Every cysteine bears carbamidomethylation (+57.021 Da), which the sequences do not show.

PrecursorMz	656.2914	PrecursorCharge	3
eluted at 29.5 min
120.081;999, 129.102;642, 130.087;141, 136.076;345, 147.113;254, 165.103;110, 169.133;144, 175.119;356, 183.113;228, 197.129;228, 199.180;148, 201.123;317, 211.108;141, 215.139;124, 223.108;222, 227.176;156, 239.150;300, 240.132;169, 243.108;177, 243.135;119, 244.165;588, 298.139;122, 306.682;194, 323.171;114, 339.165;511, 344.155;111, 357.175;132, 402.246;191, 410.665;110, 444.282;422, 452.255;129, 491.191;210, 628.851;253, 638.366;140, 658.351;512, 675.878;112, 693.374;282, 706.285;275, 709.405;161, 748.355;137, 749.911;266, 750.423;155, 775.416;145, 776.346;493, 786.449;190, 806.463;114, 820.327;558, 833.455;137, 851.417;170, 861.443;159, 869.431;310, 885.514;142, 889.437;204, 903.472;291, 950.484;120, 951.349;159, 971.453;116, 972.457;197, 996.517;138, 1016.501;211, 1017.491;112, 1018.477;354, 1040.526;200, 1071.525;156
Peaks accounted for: y1 +K 147.113, y4 +PSL 444.282, y6 +GH 638.366, y7 +A 709.405, y8 +C 869.431, y9 +F 1016.501, b4 491.191, b6 +SQ 706.285, b7 +N 820.327, y1-18 129.102, y1-17 130.087, y8-18 851.417, immonium F 120.081
Suggested sequence: M[Oxidation]D[Dehydrated]VFSQNMFCAGHPSLK
Match confidence: favoured, 65%
Competing matches: M[Oxidation]DVFS[Dehydrated]QNMFCAGHPSLK (outside chance, 15%); MD[Dehydrated]VFSQNM[Oxidation]FCAGHPSLK (outside chance, 5%)
The peaks do not settle the modification site.
Protein's organism: Homo sapiens
Neutral mass: 1965.852 Da

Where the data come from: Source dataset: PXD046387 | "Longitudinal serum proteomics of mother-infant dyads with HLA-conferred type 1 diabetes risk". Species sampled: Homo sapiens. Sample details: material: serum; clinical group: HLA-conferred type 1 diabetes risk; time: time of delivery. The digest was prepared with trypsin. The spectra come from Q Exactive HF, and fragmentation was by HCD.